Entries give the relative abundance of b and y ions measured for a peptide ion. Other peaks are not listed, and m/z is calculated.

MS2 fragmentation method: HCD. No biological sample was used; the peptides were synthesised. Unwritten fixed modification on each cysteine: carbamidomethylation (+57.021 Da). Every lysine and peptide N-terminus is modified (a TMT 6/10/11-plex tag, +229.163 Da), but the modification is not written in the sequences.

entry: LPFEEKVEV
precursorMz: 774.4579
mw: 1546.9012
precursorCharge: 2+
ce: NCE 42
mz_array: [343.254,440.307,587.375,601.863,651.397,703.455,715.918,716.418,832.498,845.461,961.540,1108.609,1205.661]
intensity_array: [100,6,7,9,3,18,4,12,27,10,9,7,36]
label: ["b(1)","b(2)","b(3)","b(6)^2+","b(7)^2+","y(4)","b(8)^2+","b(4)","y(5)","b(5)","y(6)","y(7)","y(8)"]

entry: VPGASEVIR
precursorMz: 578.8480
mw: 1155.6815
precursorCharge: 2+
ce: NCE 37
mz_array: [175.119,288.203,329.239,387.271,414.732,483.313,516.314,554.350,603.346,641.382,674.383,731.405,770.425,828.457,869.493]
intensity_array: [27,2,57,10,2,2,1,5,2,4,2,7,20,100,11]
label: ["y(1)","y(2)","b(1)","y(3)","y(8)^2+","b(3)","y(4)","b(4)","y(5)","b(5)","y(6)","y(7)","b(6)","y(8)","b(7)"]

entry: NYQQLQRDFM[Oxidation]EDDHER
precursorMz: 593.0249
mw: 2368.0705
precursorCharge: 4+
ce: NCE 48
mz_array: [175.119,221.114,278.627,304.162,344.213,441.220,507.276,556.247,580.822,635.335,638.336,671.274,711.870,763.394,800.317,876.478,1004.536]
intensity_array: [57,20,7,30,100,62,44,18,4,27,24,9,2,9,4,3,2]
label: ["y(1)","y(3)^2+","y(4)^2+","y(2)","b(1)","y(3)","b(2)","y(4)","b(7)^2+","b(3)","b(8)^2+","y(5)","b(9)^2+","b(4)","y(6)","b(5)","b(6)"]

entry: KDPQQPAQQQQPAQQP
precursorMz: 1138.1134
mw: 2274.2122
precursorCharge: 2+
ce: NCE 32
mz_array: [116.071,244.129,372.188,540.278,587.428,668.336,676.390,702.455,740.420,804.449,868.478,917.005,927.566,952.523,1016.552,1055.625,1080.582,1220.602,1223.715,1351.773,1479.832,1607.891,1735.949]
intensity_array: [5,3,3,49,15,4,10,87,13,30,100,4,16,27,40,65,43,8,11,15,8,9,15]
label: ["y(1)","y(2)","y(3)","y(5)","b(1)","y(6)","b(8)^2+","b(2)","b(9)^2+","b(10)^2+","b(11)^2+","b(12)^2+","b(4)","b(13)^2+","b(14)^2+","b(5)","b(15)^2+","y(11)","b(7)","b(8)","b(9)","b(10)","b(11)"]

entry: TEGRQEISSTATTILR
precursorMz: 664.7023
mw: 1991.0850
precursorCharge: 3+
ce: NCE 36
mz_array: [175.119,288.203,331.218,337.195,401.224,401.287,460.260,465.746,502.335,517.282,522.288,565.804,603.382,609.320,659.844,660.362,673.383,674.420,695.362,745.886,766.923,775.467,796.410,831.444,852.952,862.499,909.494,930.484,949.531,1062.615,1191.658,1319.717]
intensity_array: [100,8,12,33,4,6,26,47,11,8,11,8,17,11,21,15,10,24,35,38,51,24,67,18,26,36,36,4,76,36,17,17]
label: ["y(1)","y(2)","b(1)","b(4)^2+","b(5)^2+","y(3)","b(2)","b(6)^2+","y(4)","b(3)","b(7)^2+","b(8)^2+","y(5)","b(9)^2+","b(10)^2+","y(12)^2+","b(4)","y(6)","b(11)^2+","b(12)^2+","y(14)^2+","y(7)","b(13)^2+","y(15)^2+","b(14)^2+","y(8)","b(15)^2+","b(6)","y(9)","y(10)","y(11)","y(12)"]

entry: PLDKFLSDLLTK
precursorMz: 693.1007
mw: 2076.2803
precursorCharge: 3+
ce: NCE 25
mz_array: [376.276,456.800,477.323,530.334,555.334,586.876,590.407,630.392,687.905,703.492,744.447,761.984,800.989,819.498,851.513,905.551,1018.635]
intensity_array: [16,6,25,9,41,25,22,6,100,50,28,78,44,9,16,19,9]
label: ["y(1)","b(4)^2+","y(2)","b(5)^2+","b(3)","b(6)^2+","y(3)","b(7)^2+","b(8)^2+","y(4)","b(9)^2+","y(9)^2+","b(10)^2+","y(10)^2+","b(11)^2+","y(6)","y(7)"]

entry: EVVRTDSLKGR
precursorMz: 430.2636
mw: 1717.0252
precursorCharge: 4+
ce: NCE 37
mz_array: [175.119,232.140,295.203,351.745,357.229,359.213,387.902,395.261,420.924,452.774,453.947,458.281,465.266,496.305,503.298,508.782,515.312,557.350,565.324,630.883,680.417,789.514,929.525,1005.589]
intensity_array: [33,9,5,6,12,63,3,100,2,29,18,95,91,17,55,23,30,31,9,2,5,2,2,2]
label: ["y(1)","y(2)","y(3)^2+","y(4)^2+","b(4)^2+","b(1)","y(8)^3+","y(5)^2+","y(9)^3+","y(6)^2+","y(10)^3+","b(2)","b(6)^2+","b(9)^3+","y(7)^2+","b(7)^2+","b(10)^3+","b(3)","b(8)^2+","y(9)^2+","y(10)^2+","y(5)","b(6)","y(7)"]

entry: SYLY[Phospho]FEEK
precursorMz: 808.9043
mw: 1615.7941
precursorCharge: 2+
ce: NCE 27
mz_array: [317.202,376.276,480.266,505.318,593.350,634.361,781.429,836.379,983.448,1024.459,1112.490,1137.543,1241.533,1300.606]
intensity_array: [94,100,79,61,49,24,39,39,13,25,29,35,32,37]
label: ["b(1)","y(1)","b(2)","y(2)","b(3)","y(3)","y(4)","b(4)","b(5)","y(5)","b(6)","y(6)","b(7)","y(7)"]

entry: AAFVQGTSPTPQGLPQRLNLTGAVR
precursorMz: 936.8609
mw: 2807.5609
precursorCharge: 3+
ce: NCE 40
mz_array: [175.119,274.187,301.207,372.244,402.246,500.307,503.294,519.313,612.862,616.378,618.381,669.404,697.915,730.421,746.440,803.461,810.471,843.505,904.509,909.521,953.037,991.541,1003.561,1032.071,1088.594,1096.101,1097.103,1145.635,1189.641,1219.169,1224.717,1232.679,1254.688,1268.198,1317.732,1394.823,1471.774,1584.858,1619.934]
intensity_array: [61,4,58,76,12,2,9,100,8,6,58,2,4,11,33,19,16,15,18,15,8,21,5,16,3,13,8,14,11,8,5,4,10,2,5,1,1,1,2]
label: ["y(1)","y(2)","b(1)","b(2)","y(4)","y(9)^2+","y(5)","b(3)","y(11)^2+","y(6)","b(4)","y(12)^2+","y(13)^2+","y(7)","b(5)","b(6)","y(15)^2+","y(8)","b(7)","y(17)^2+","y(18)^2+","b(8)","y(19)^2+","y(20)^2+","b(9)","y(21)^2+","b(19)^2+","y(22)^2+","b(10)","y(23)^2+","y(11)","b(22)^2+","y(24)^2+","b(23)^2+","b(24)^2+","y(13)","b(13)","b(14)","y(15)"]

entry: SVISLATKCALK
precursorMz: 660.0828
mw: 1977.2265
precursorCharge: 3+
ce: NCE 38
mz_array: [317.202,376.276,416.271,489.360,529.355,539.346,560.397,589.870,616.387,625.389,629.910,681.931,709.926,720.428,725.447,729.471,745.444,781.989,800.508,801.986,831.523,901.556,1077.685,1178.733,1249.770,1449.886]
intensity_array: [71,100,85,37,59,26,38,40,53,42,25,23,36,54,79,37,35,48,26,33,43,20,13,13,10,9]
label: ["b(1)","y(1)","b(2)","y(2)","b(3)","y(5)^2+","y(3)","y(6)^2+","b(4)","y(7)^2+","b(8)^2+","y(8)^2+","b(9)^2+","y(4)","y(9)^2+","b(5)","b(10)^2+","y(10)^2+","b(6)","b(11)^2+","y(11)^2+","b(7)","y(5)","y(6)","y(7)","y(9)"]